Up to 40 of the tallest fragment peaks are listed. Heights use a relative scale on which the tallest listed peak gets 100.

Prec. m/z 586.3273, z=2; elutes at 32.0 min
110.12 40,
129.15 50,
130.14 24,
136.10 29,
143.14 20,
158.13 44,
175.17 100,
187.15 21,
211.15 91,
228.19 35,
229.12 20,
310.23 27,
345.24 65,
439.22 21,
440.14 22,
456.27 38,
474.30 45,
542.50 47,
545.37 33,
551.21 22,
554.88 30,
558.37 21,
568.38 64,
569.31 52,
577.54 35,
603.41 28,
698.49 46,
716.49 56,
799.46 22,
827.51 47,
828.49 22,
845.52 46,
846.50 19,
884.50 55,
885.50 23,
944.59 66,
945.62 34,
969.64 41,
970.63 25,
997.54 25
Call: ARVEIEEGLR
Match probability: 0.99
Mods: none; Formula: C49H86N16O17; Error: +3.7 ppm; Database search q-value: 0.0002; Residues the ladder does not order: A1-R2
Matched peaks:
110.12 40 [unknown],
129.15 50 [unknown],
130.14 24 [unknown],
136.10 29 [unknown],
143.14 20 [unknown],
158.13 44 [unknown],
175.17 100 [y1],
187.15 21 [unknown],
211.15 91 [b2-NH3],
228.19 35 [b2],
229.12 20 [unknown],
310.23 27 [b3-NH3],
345.24 65 [y3],
439.22 21 [b4-NH3],
440.14 22 [unknown],
456.27 38 [b4],
474.30 45 [y4],
542.50 47 [unknown],
545.37 33 [unknown],
551.21 22 [unknown],
554.88 30 [unknown],
558.37 21 [unknown],
568.38 64 [unknown],
569.31 52 [unknown],
577.54 35 [prec-H2O^2+],
603.41 28 [y5],
698.49 46 [b6],
716.49 56 [y6],
799.46 22 [a7],
827.51 47 [b7],
828.49 22 [unknown],
845.52 46 [y7],
846.50 19 [y7 13C],
884.50 55 [b8],
885.50 23 [b8 13C],
944.59 66 [y8],
945.62 34 [y8 13C],
969.64 41 [unknown],
970.63 25 [unknown],
997.54 25 [b9]

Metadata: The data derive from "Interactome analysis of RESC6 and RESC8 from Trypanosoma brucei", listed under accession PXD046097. Sample species: Trypanosoma brucei. The sample: strain: procyclic form 29-13; material: mitochondrial extract; extract: streptavidin pulldown of biotinylated proteins; genotype: RESC8-TurboID, RESC14 RNAi. The peptides result from digestion with trypsin. Mass spectrometer: Orbitrap Fusion Lumos. Fragmentation method: HCD. Low-resolution MS/MS; allow 0.5 m/z on fragment masses.